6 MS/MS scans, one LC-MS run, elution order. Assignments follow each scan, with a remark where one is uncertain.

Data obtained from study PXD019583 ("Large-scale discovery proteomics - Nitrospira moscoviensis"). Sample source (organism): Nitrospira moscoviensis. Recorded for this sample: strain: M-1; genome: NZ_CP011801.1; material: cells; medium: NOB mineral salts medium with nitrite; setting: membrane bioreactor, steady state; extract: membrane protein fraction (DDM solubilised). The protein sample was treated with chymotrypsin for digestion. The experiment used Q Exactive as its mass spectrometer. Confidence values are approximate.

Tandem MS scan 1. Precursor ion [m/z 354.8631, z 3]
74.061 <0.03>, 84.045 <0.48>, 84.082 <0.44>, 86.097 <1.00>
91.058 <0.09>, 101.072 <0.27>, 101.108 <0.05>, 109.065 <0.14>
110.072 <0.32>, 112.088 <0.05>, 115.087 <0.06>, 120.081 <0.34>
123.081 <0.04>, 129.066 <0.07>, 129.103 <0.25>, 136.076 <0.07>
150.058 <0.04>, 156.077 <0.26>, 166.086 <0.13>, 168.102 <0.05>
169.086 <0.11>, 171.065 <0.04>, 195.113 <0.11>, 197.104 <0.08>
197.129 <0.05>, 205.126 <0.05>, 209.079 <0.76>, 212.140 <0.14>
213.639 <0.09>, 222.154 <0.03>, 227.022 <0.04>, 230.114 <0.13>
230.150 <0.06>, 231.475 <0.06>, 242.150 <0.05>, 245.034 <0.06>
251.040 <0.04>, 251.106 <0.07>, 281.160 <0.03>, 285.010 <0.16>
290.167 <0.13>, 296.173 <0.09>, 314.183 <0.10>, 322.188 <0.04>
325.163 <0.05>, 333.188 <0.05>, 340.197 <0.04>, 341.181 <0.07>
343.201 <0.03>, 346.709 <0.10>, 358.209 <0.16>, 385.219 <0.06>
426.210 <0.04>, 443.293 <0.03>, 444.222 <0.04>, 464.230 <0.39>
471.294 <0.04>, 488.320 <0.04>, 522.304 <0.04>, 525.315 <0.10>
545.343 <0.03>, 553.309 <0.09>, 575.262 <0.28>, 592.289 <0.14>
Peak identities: y1 +M 150.06 | y2 +T 251.11 | y4 +GR 464.23 | y5 +Q 592.29 | b2 +KT 230.15 | b3 +Q 358.21 | b4 +I 471.29 | y5-NH3 575.26 | b2-H2O 212.14 | b3-H2O 340.20 | b3-NH3 341.18 | a1 101.11 | Imm-T 74.06 | Imm-Q-NH3 84.05 | Imm-K-NH3 84.08 | Imm-L/I 86.10 | Imm-Q 101.07 | Imm-R-NH3 112.09
Plausible peptides: {"KTQIQGRTM": 0.99}
Modified residues: none
Precursor mass error: +2.2 ppm
Bond coverage: 6 of 8
Protein: Large ribosomal subunit protein uL6 (rplF, A0A0K2G9V7)

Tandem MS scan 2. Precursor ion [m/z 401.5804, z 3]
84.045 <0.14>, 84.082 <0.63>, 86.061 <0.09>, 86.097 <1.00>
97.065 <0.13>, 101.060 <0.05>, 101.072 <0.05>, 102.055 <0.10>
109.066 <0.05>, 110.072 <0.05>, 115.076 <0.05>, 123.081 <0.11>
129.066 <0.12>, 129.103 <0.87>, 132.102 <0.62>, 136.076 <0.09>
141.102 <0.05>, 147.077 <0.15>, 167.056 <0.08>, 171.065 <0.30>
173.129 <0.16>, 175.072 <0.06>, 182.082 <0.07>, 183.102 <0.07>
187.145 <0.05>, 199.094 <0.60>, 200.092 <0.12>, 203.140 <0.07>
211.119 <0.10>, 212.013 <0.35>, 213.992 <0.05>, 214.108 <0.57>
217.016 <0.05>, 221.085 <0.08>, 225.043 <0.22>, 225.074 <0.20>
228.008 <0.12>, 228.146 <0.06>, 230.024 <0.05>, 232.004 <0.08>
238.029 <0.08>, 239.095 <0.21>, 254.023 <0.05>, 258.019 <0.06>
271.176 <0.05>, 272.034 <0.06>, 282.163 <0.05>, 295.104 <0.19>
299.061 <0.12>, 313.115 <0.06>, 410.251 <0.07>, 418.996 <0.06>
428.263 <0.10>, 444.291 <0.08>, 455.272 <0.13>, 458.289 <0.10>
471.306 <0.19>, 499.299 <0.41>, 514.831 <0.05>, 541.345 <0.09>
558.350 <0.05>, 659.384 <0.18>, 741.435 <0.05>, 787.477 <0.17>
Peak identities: y1 +L 132.10 | y6 659.38 | y7 +K 787.48 | y8++ +K 458.29 | y9++ +L 514.83 | y10++ +S 558.35 | b2 +SS 175.07 | a2 147.08 | Imm-Q-NH3 84.05 | Imm-K-NH3 84.08 | Imm-L/I 86.10 | Imm-Q 101.07
Plausible peptides: {"SSLKKGQRVSL": 0.98}
Modified residues: none
Precursor mass error: +4.2 ppm
Bond coverage: 6 of 10
Protein: HU, DNA-binding transcriptional regulator, beta subunit (hupB, A0A0K2G735)

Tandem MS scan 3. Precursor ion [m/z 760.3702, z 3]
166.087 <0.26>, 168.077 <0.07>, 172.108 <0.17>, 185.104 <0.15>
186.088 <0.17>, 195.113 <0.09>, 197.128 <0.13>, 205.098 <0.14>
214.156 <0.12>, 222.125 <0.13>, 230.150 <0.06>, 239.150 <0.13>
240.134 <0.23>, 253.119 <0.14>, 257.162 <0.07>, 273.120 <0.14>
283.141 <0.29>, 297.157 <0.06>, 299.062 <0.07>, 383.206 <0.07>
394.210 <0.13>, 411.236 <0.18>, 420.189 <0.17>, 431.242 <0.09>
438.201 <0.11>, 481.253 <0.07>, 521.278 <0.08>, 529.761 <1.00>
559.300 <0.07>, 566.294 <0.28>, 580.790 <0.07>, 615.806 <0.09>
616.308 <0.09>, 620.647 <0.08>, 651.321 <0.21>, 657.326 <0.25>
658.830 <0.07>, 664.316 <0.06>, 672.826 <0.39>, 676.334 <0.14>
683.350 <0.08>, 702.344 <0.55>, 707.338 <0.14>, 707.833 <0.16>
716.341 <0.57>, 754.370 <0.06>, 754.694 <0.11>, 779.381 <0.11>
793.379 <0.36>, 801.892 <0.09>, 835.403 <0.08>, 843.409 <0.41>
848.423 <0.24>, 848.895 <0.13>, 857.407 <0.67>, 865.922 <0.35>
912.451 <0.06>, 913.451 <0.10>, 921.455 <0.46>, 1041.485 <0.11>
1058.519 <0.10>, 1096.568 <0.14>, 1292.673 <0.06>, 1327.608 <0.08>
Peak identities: y1 +F 166.09 | y2 +S 253.12 | y4 +QG 438.20 | y5 +K 566.29 | y8 +PGQ 848.42 | b1 +[Formyl]-R 185.10 | b3 +FV 431.24 | b5 +GA 559.30 | b9 1058.52 | b9++ 529.76 | b11++ +TA 615.81 | b12++ +N 672.83 | b13++ +S 716.34 | b15++ +PG 793.38 | b16++ +Q 857.41 | b17++ +K 921.46 | y4-H2O 420.19 | b9-NH3 1041.49 | b12-NH3 1327.61 | b12-NH3++ 664.32 | b13-H2O++ 707.34 | b13-NH3++ 707.83 | b16-NH3++ 848.90 | b17-H2O++ 912.45 | precursor-H2O+++ 754.37 | precursor-NH3+++ 754.69 | internal-AN 186.09 | internal-QK 257.16 | internal-ANS 273.12 | internal-PGQ 283.14 | internal-PGQK 411.24 | b11++ M+1 616.31
Plausible peptides: {"[Formyl]-RFVGARNNDTANSPGQKQGSF": 0.80}

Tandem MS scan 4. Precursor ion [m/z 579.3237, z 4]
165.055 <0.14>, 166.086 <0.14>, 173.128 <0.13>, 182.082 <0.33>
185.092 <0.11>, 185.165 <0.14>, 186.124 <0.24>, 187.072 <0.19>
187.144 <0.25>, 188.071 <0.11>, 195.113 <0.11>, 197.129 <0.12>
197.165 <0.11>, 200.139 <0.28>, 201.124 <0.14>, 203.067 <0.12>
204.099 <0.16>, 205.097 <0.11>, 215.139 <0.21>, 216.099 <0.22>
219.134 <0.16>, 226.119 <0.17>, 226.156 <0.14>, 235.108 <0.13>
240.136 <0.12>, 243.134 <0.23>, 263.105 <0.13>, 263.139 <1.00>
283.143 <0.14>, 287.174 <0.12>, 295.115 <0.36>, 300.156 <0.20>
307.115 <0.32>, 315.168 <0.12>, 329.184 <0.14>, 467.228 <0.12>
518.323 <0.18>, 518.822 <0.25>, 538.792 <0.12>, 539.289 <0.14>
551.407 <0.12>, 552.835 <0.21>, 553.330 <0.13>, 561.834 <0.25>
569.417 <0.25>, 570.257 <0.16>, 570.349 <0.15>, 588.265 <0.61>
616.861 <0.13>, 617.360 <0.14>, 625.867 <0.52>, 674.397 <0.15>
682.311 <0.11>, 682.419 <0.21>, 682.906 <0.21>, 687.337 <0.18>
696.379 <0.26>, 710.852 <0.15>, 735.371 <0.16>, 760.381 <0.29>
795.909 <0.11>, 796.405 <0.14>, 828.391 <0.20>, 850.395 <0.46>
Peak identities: y1 +F 166.09 | y2 +P 263.14 | y7 735.37 | y8 +D 850.40 | b5 569.42 | b10++ 518.32 | b11++ +S 561.83 | b12++ +Q 625.87 | b13++ +L 682.42 | b5-H2O 551.41 | b11-H2O++ 552.84 | b11-NH3++ 553.33 | b12-H2O++ 616.86 | b12-NH3++ 617.36 | internal-GKT 287.17 | internal-SQL 329.18 | internal-PPSGQ 467.23 | b10++ M+1 518.82
Plausible peptides: {"KKAKLPPSGQSQLVDGKTGEPF picked at isotope +2": 0.90}
Modified residues: none
Bond coverage: 9 of 21
Protein: DNA-directed RNA polymerase subunit beta (rpoB, A0A0K2GAJ6)

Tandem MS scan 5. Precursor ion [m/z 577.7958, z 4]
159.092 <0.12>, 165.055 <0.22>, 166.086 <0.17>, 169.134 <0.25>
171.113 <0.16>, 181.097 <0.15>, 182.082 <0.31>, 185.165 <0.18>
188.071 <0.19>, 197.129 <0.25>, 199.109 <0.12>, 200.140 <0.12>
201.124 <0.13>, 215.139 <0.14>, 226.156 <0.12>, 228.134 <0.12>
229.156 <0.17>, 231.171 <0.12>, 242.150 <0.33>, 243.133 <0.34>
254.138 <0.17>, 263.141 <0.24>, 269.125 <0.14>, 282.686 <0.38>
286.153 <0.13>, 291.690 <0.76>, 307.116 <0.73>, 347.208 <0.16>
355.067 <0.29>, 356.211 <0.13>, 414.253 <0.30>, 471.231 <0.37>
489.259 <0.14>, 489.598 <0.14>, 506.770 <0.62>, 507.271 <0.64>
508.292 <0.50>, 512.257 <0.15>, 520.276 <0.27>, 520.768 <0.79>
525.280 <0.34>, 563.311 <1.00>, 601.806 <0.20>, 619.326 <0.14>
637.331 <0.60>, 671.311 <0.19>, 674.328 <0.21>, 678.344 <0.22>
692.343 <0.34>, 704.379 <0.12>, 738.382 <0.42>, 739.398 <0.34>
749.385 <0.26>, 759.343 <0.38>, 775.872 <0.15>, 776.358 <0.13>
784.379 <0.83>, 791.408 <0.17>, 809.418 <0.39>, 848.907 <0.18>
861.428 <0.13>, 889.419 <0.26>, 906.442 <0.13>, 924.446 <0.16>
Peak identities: y1 +Y 182.08 | y4 +GRL 508.29 | y5 +E 637.33 | y6 +T 738.38 | y7 +A 809.42 | y8 +D 924.45 | y11++ +RFQ 678.34 | y13++ +PD 784.38 | y14++ +E 848.91 | b2 +ER 286.15 | b3 +K 414.25 | b6 +PVE 739.40 | b12++ 749.39 | y5-H2O 619.33 | y7-H2O 791.41 | y8-H2O 906.44 | y13-NH3++ 775.87 | y15-H2O++ 889.42 | b2-NH3 269.13 | internal-PDRFQD 759.34
Plausible peptides: {"ERKPVEPDRFQDATEGRLY picked at isotope +2": 0.99}
Modified residues: none
Bond coverage: 11 of 18
Protein: Glycine--tRNA ligase beta subunit (glyS, A0A0K2GG37)

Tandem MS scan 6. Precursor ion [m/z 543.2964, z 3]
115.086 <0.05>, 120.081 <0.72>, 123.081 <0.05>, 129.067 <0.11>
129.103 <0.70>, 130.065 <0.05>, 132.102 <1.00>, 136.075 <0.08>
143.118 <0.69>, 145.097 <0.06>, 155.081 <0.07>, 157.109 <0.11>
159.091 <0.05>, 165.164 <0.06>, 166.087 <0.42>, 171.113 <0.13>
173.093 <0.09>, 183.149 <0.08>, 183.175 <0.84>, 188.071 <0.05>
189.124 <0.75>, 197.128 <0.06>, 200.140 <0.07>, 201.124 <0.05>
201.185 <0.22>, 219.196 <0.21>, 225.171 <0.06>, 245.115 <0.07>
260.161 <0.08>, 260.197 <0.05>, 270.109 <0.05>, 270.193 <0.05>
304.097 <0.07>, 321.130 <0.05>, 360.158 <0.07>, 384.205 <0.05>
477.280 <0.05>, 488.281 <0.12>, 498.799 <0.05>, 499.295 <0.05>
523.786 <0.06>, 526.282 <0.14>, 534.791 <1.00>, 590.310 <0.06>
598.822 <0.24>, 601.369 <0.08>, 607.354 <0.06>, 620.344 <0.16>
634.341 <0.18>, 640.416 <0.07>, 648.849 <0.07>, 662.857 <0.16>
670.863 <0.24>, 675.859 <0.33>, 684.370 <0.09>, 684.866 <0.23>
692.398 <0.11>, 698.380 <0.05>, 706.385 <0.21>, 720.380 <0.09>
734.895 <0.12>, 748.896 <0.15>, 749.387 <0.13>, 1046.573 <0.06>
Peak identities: y1 +L 132.10 | y2 +G 189.12 | y3 +A 260.16 | b2 +RL 270.19 | b7++ 477.28 | b8++ +D 534.79 | b9++ +Q 598.82 | b10++ +A 634.34 | b11++ +T 684.87 | b12++ +A 720.38 | b13++ +G 748.90 | y2-H2O 171.11 | b5-NH3 692.40 | b8-NH3++ 526.28 | b9-NH3++ 590.31 | b11-H2O++ 675.86 | internal-AG 129.07 | internal-AT-CO 145.10 | internal-AT-H2O 155.08 | internal-AT 173.09 | internal-PFD 360.16 | Imm-F 120.08 | Imm-W 159.09
Plausible peptides: {"RLPRWPFDQATAGL": 0.99}
Modified residues: none
Precursor mass error: +2.6 ppm
Bond coverage: 8 of 13
Protein: Putative Vitamin B12 transporter BtuB (NITMOv2_1830, A0A0K2GBC1)